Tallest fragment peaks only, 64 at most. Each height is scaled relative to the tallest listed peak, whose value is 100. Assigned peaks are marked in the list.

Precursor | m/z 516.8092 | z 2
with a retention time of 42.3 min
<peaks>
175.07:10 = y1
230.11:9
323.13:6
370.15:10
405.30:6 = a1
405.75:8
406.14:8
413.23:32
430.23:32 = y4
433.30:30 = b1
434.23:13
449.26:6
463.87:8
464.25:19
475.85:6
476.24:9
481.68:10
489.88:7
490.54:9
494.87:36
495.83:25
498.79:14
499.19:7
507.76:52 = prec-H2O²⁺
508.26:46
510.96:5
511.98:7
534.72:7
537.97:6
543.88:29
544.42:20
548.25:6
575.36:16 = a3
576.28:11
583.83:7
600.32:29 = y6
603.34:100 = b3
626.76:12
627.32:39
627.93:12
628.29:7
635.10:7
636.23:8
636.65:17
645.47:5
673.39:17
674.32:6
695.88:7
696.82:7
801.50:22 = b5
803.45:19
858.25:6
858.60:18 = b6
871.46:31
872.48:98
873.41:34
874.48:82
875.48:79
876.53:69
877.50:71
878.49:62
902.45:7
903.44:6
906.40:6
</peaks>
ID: (+304.21)-QGLPTGR
Reliability: probable
Elemental formula: C38[13C]7H78N12[15N]2O13
Matched intensity: 22%
Protein match: Polynucleotide kinase PNKP phosphatase domain-containing protein (KY5_7462, A0A291QKX8)
Position in protein: 109-115
Organism: Streptomyces formicae

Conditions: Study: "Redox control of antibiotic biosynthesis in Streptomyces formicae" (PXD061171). Taxon: Streptomyces formicae. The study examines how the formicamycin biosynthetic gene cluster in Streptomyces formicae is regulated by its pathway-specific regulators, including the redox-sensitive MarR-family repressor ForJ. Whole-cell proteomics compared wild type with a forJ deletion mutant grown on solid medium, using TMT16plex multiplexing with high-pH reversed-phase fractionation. Sample conditions: material: whole-cell biomass; medium: SFM agar; time: 5 days growth. Enzyme: trypsin. How were the spectra acquired? On Orbitrap Eclipse, using CID. Fragment masses are of low resolution, good to about 0.5 m/z.